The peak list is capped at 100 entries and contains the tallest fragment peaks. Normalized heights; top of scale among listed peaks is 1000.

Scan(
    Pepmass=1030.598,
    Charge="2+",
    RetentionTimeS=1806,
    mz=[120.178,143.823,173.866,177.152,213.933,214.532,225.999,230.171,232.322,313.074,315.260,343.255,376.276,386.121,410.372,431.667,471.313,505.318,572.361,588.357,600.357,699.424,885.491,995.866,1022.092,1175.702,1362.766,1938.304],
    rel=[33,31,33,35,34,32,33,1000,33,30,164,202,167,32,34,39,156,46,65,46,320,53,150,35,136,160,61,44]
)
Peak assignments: 230.171 cleaved tag, 315.260 a1, 343.255 b1, 376.276 y1, 471.313 b2, 505.318 y2, 572.361 a3, 588.357 y6²⁺, 600.357 b3, 699.424 b4, 885.491 b6, 1022.092 p-NH3²⁺, 1175.702 y6
Proposed peptide: [TMT6plex]-IQEVGEPSK[TMT6plex]EEK[TMT6plex]
How sure: almost certain, 99%
Modifications: a TMT 6/10/11-plex tag on the N-terminus, a TMT 6/10/11-plex tag on K9 and a TMT 6/10/11-plex tag on K12 | Elemental formula: C82[13C]12H157N18[15N]3O29 | Theoretical neutral mass: 2059.1770 Da | Matched intensity: 83% | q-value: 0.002 | From protein: Translocation protein SEC62 (Sec62, Q8BU14) | Neutral mass: 2059.181 Da | Stretches of unproven order: G5-E6, P7-E10

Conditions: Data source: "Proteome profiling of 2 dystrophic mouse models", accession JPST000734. Source species: Mus musculus. Sample details: strain: C57BL/6 background; material: tibialis anterior muscle; health: mixed: healthy and Duchenne muscular dystrophy models; time: 80 weeks of age; multiplexed genotypes: wild type, mdx, mdx52 (3 mice each); fraction: IEF fraction 53. Enzyme: trypsin. The spectra come from Q Exactive, and fragmentation was by HCD.